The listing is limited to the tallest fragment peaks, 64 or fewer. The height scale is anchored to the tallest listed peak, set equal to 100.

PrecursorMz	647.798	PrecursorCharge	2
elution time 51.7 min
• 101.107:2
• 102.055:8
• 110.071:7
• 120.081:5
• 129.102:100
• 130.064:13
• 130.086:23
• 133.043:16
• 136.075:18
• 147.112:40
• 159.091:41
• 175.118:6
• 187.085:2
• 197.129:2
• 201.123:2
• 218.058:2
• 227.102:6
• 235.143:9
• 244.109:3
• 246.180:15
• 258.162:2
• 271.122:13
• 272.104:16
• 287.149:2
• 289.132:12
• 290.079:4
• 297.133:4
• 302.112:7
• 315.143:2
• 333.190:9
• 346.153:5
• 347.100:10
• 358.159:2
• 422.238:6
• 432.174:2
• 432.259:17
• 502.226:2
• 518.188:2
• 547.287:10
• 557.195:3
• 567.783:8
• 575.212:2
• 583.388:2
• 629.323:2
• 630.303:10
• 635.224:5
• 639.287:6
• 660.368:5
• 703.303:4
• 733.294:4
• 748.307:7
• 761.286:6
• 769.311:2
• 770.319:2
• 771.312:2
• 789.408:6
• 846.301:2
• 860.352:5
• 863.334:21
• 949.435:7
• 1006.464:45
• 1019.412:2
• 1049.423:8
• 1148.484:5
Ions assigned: 101.107 = imm(K), 102.055 = imm(E), 129.102 = y1-H2O, 130.086 = y1-NH3, 133.043 = a1, 147.112 = y1, 159.091 = imm(W), 218.058 = int(GC[Carbamidomethyl]), 246.180 = y2, 271.122 = b2-H2O, 272.104 = b2-NH3, 289.132 = b2, 290.079 = int(C[Carbamidomethyl]E), 302.112 = int(DW), 346.153 = b3, 347.100 = int(GC[Carbamidomethyl]E), 358.159 = int(EID), 432.174 = b7++, 432.259 = y3, 518.188 = int(C[Carbamidomethyl]EID), 547.287 = y4, 567.783 = y9++, 635.224 = b5, 639.287 = parent-NH3++, 660.368 = y5, 748.307 = b6, 789.408 = y6, 846.301 = b7-NH3, 863.334 = b7, 949.435 = y7, 1006.464 = y8, 1049.423 = b8, 1148.484 = b9
Candidate: C[Carbamidomethyl]KGC[Carbamidomethyl]EIDWVK [secure]
Modified residues: carbamidomethylation on C1 and carbamidomethylation on C4
Intensity explained: 76%
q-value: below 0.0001
Source protein: NAP1L1 (MEDL_5331, A0A8S3Q040)
Taxon: Mytilus edulis
Neutral mass: 1293.581 Da
Order not shown by the fragments: none

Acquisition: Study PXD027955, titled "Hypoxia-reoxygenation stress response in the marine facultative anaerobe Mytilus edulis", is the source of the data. The material is from Mytilus edulis. The protein sample was treated with trypsin for digestion. Measurements were performed with Q Exactive as the instrument.